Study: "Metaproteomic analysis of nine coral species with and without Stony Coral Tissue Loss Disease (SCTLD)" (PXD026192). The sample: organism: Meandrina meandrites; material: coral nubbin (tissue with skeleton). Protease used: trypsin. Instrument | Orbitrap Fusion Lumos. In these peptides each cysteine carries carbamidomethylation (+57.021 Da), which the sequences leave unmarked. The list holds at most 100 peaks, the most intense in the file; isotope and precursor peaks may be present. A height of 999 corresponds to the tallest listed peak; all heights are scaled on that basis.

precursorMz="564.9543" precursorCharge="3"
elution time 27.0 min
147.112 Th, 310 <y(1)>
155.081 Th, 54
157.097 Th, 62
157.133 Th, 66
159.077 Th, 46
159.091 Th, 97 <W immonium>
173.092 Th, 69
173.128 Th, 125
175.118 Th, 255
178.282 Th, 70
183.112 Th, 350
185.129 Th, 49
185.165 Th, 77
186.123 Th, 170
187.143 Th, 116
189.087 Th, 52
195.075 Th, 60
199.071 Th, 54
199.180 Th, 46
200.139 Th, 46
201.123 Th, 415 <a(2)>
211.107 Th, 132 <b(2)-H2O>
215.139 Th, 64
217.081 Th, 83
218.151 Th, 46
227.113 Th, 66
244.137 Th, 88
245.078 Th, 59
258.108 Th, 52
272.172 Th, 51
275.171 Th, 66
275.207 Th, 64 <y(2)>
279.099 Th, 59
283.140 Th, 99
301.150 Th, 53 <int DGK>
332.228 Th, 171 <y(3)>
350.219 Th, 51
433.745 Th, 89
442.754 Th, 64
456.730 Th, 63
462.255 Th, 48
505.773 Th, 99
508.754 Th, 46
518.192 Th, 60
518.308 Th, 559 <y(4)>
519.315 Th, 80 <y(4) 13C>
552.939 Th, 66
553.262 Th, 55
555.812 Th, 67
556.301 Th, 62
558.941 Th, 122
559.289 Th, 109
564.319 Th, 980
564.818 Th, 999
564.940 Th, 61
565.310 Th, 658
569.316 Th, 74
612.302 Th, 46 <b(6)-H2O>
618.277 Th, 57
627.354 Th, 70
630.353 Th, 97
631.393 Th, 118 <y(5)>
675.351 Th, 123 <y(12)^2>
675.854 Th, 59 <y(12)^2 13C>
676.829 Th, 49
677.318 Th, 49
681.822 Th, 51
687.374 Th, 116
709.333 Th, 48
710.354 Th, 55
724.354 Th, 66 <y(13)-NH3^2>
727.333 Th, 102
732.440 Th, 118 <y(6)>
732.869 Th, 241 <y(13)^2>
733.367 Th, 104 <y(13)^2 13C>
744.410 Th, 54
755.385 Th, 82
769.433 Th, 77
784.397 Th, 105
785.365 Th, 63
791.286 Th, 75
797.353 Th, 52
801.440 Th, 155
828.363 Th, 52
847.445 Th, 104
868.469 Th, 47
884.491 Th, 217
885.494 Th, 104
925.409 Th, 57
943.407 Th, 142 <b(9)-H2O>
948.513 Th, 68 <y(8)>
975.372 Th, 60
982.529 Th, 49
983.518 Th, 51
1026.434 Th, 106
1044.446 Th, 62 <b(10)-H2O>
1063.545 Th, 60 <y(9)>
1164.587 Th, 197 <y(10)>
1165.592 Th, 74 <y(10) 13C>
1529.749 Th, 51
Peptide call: EVDGKTN[Deamidated]TDTIWGKK
Est. probability: 99%
Modifications: deamidation on N7
Elemental formula: C73H117N19O27
Explained intensity: 28%
Neutral mass: 1691.841 Da
Order taken from the database: E1-V2, G4-K5, T8-D9